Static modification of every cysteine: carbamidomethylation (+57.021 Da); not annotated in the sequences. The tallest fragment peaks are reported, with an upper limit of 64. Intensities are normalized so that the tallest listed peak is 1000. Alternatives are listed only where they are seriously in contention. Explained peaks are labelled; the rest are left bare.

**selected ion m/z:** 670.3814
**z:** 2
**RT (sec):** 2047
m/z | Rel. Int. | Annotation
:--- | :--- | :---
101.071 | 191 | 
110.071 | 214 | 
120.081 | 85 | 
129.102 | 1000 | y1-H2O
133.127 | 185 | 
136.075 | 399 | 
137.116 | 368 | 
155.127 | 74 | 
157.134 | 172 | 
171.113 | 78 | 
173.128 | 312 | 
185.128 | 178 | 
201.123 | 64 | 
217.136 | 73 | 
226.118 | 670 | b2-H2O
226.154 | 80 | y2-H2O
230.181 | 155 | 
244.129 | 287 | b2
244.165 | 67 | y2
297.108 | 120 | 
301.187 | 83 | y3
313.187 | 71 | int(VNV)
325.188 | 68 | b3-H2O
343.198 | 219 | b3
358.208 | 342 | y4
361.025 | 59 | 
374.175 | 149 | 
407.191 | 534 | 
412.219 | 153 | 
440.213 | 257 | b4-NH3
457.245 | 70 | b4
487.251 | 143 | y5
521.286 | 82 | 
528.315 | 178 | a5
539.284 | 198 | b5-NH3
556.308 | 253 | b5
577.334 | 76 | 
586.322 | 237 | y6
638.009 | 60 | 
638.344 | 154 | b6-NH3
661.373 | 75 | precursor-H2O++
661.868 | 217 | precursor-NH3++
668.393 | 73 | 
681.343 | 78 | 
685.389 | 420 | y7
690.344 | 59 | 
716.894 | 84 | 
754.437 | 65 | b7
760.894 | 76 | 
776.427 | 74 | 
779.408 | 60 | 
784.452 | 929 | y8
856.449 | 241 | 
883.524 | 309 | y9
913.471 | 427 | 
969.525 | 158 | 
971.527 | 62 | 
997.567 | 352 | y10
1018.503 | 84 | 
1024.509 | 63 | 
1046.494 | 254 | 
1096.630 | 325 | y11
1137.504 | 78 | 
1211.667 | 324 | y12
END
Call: KDVNVVVVEGGPK (99%)
Mods: none; Calculated mass: 1338.7507 Da; Error: -1.8 ppm; Matched intensity: 57%; Taxon: Homo sapiens; Observed mass: 1338.748 Da; Stretches of unproven order: P12-K13

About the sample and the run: Source organism: Homo sapiens. Sample conditions: extract: whole proteome; method: triplex SILAC (light/medium/heavy), basic reversed-phase fractionation, Q Exactive; silac mix: light lenalidomide 1 uM, medium lenalidomide 10 uM, heavy DMSO; fraction: 16. Note that fragmentation was by HCD.